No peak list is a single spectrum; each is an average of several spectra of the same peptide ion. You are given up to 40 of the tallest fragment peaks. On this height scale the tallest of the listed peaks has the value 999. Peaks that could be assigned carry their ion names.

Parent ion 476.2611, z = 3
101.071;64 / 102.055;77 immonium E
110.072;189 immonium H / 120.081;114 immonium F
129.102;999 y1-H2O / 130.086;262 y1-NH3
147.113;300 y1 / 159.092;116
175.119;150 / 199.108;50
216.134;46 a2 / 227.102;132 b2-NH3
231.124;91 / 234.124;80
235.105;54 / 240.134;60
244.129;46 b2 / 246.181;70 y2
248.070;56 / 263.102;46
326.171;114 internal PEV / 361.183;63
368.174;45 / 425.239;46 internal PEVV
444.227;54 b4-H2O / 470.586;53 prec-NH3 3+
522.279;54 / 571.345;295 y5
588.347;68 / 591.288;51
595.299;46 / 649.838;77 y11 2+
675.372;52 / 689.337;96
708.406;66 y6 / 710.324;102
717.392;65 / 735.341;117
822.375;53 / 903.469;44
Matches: {"KDFAEKHPEVVK": "confident"}
PTMs: none; Formula: C65H103N17O19; Explained intensity: 64%; Bond coverage: 6 of 11; Protein: Taurine-binding periplasmic protein (tauA, Q47537); Residues whose order the peaks leave open: F3-K6, P8-V10

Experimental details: Species of origin: Escherichia coli. Peptides were fragmented with HCD.